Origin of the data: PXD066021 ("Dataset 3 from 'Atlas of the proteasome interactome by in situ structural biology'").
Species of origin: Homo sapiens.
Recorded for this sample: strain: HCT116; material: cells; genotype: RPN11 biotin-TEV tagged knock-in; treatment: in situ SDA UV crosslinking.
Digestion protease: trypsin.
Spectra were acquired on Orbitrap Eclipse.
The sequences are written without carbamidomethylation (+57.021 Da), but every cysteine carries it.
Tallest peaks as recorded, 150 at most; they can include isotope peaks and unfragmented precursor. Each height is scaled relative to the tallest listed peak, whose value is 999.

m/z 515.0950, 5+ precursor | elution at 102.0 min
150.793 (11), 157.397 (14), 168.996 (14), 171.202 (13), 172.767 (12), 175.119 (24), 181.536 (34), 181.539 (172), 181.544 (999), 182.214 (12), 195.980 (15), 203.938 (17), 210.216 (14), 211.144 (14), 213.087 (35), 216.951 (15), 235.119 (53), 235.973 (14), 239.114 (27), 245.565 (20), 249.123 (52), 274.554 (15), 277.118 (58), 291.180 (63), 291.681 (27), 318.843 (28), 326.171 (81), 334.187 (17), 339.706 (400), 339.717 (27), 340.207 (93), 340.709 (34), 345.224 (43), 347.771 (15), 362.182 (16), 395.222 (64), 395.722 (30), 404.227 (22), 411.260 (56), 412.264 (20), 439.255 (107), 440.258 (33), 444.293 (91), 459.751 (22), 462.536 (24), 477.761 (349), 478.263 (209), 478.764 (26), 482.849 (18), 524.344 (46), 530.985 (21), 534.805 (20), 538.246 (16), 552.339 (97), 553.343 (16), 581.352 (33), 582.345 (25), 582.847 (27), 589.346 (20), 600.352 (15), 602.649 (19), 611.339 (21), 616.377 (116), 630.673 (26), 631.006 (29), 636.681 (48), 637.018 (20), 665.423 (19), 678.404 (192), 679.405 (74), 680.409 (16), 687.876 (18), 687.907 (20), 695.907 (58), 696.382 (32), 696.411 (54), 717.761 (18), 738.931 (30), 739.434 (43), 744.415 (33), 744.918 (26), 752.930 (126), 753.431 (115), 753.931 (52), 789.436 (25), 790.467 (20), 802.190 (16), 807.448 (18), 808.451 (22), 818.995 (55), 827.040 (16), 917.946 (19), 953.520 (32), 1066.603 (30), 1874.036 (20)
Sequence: LPDLIIFLHTLNNIFEPHVAVR
How sure: very strong, 99%
Could also be: none
PTMs: none
Molecular formula: C122H191N31O30
Calculated mass: 2570.4373 Da
Protein match: Small ribosomal subunit protein uS2m (MRPS2, Q9Y399)
Protein positions: 189-210
Taxon: Homo sapiens
Order not shown by the fragments: L1-P2, F7-T10, L11-N12, A20-V21
Fragment matches: 175.119 is y1+, 211.144 is b2+, 213.087 is int. PD, 235.119 is int. PH, 239.114 is int. HT, 249.123 is int. FE-CO, 277.118 is int. FE, 291.180 is y5++, 291.681 is y5++ 13C, 318.843 is y8+++, 326.171 is b3+, 334.187 is int. PHV, 339.706 is y6++, 340.207 is y6++ 13C, 340.709 is y6++ 13C2, 345.224 is y3+, 395.222 is y7-H2O++, 395.722 is y7-H2O++ 13C, 404.227 is y7++, 411.260 is a4+, 412.264 is a4+ 13C, 439.255 is b4+, 440.258 is b4+ 13C, 444.293 is y4+, 477.761 is y8++, 478.263 is y8++ 13C, 478.764 is y8++ 13C2, 524.344 is a5+, 552.339 is b5+, 553.343 is b5+ 13C, 581.352 is y5+, 582.345 is b10++, 582.847 is b10++ 13C, 665.423 is b6+, 678.404 is y6+, 679.405 is y6+ 13C, 680.409 is y6+ 13C2, 695.907 is b12++, 696.382 is y12-NH3++, 696.411 is b12++ 13C, 744.415 is b13-NH3++, 744.918 is b13-NH3++ 13C, 752.930 is b13++, 753.431 is b13++ 13C, 753.931 is b13++ 13C2, 789.436 is y7-H2O+, 807.448 is y7+